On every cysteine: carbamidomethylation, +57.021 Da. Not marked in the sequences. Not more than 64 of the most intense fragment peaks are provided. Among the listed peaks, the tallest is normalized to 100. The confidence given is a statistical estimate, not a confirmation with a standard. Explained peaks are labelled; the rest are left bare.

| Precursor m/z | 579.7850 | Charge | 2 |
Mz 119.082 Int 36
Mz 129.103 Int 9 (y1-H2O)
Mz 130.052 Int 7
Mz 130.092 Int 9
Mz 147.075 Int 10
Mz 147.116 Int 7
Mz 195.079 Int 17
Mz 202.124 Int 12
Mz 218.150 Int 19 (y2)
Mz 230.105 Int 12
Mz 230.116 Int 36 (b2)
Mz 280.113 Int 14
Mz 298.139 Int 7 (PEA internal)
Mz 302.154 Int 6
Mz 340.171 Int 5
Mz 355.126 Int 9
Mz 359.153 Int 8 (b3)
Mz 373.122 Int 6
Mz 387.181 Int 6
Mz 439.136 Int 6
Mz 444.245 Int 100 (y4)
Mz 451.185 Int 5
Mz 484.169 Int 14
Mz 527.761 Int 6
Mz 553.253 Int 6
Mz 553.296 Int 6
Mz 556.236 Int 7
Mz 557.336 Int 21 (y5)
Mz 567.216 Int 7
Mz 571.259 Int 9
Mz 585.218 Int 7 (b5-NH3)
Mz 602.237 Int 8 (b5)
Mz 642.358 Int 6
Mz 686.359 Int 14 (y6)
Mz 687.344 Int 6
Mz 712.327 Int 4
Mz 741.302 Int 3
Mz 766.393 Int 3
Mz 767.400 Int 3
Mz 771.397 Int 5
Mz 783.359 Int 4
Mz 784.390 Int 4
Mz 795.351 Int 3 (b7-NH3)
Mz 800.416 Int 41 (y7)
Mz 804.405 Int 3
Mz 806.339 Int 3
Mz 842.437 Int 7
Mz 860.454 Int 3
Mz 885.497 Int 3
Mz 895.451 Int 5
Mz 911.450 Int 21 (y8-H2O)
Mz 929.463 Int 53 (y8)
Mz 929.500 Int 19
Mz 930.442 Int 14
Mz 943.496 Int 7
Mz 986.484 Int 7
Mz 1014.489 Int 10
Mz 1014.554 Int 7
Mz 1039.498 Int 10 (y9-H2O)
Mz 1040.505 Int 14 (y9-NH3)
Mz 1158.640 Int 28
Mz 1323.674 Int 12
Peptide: TQENELPEAK
Estimated probability: 0.99
Modifications: none; Chemical formula: C48H79N13O20; Mass error: -0.8 ppm; Matched intensity: 49%; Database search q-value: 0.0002; Precursor neutral mass: 1157.555 Da

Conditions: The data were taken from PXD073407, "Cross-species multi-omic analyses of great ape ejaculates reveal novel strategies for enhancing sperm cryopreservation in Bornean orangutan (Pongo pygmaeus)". The study covers Pan troglodytes and Pongo pygmaeus. Experimental condition: material: sperm cells. Digestion was done with trypsin. Instrument = Orbitrap Fusion.